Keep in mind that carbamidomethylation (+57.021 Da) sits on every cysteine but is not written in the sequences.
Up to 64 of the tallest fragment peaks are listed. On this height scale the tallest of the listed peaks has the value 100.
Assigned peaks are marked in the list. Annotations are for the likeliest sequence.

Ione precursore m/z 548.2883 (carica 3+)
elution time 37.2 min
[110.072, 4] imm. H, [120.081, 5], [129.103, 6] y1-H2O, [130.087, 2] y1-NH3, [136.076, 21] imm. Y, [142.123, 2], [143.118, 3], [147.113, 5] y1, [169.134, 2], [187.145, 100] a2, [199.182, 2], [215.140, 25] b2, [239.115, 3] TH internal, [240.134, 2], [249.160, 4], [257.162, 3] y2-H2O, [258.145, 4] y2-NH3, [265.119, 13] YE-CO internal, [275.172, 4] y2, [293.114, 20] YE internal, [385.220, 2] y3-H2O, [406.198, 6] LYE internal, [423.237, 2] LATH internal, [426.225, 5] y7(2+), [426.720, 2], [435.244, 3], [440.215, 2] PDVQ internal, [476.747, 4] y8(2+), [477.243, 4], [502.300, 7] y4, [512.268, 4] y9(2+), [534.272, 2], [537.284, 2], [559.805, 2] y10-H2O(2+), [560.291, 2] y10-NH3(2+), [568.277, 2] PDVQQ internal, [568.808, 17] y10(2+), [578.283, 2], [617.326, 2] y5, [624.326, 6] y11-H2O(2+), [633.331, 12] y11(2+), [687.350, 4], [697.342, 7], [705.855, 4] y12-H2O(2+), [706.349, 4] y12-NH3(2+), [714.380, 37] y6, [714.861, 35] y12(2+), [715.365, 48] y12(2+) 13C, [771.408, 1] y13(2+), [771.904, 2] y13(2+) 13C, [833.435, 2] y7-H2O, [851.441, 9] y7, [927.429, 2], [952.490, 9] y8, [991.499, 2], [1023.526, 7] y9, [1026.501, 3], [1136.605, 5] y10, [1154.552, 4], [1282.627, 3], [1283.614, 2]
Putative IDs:
1. TLYELATHPDVQQK, almost certain, 99%
Modified residues: none
Molecular formula: C73H115N19O24
Matched intensity: 88%
Bonds covered: 12 of 13
Protein match: Cytochrome P450 3A5 (CYP3A5, P20815)
Protein positions: 317-330
Neutral mass: 1641.843 Da
Order not shown by the fragments: V11-Q12

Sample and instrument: Sample species: Homo sapiens. The technique used to fragment the peptides was HCD.